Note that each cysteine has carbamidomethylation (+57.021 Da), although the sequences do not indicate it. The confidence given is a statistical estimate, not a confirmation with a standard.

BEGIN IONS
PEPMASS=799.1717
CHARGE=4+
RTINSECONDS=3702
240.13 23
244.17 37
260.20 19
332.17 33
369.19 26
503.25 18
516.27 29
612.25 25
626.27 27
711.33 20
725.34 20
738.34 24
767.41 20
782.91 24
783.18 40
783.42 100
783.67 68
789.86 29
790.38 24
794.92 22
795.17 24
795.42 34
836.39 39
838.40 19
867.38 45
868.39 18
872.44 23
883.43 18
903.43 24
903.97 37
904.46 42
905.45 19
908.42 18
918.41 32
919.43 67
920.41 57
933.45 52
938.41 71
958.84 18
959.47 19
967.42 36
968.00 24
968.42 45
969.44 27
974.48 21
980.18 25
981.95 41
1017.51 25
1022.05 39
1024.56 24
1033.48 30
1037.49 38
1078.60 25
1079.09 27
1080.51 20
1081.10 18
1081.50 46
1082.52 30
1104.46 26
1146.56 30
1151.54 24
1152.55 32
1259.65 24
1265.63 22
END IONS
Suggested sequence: KQWSQM(ox)DIIIKEITQQM(ox)ETTKQNVLK (tentative)
Precursor neutral mass: 3192.658 Da
Explained peaks:
240.13	b2-NH3
260.20	y2
782.91	y13(2+)
783.18	parent-CH4SO(4+)
783.42	parent-CH4SO(4+) M+1
783.67	parent-CH4SO(4+) M+2
794.92	parent-NH3(4+)
795.17	parent-NH3(4+) M+1
795.42	parent-NH3(4+) M+2
903.97	y15(2+)
968.00	y16(2+)
1024.56	y17(2+)
1033.48	b8
1081.10	y18(2+)
1146.56	b9
1259.65	b10
Apparently also in the isolation window: LAM(ox)LAIMGEM(ox)VQEK [z=2] - b3 332.17, y8 967.42, y9 1080.51, y10 1151.54

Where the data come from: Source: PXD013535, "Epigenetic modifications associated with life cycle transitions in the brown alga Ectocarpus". The sample material stems from Ectocarpus siliculosus. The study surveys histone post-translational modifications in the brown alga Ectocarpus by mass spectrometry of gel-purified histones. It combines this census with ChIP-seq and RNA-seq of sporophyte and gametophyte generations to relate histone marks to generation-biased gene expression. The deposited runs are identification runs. Sample conditions: strain: Ec32; material: histones from isolated nuclei; extract: acid-extracted histones, SDS-PAGE gel band, protease digest. Proteins were digested with trypsin. Measured on Q Exactive HF-X (HCD).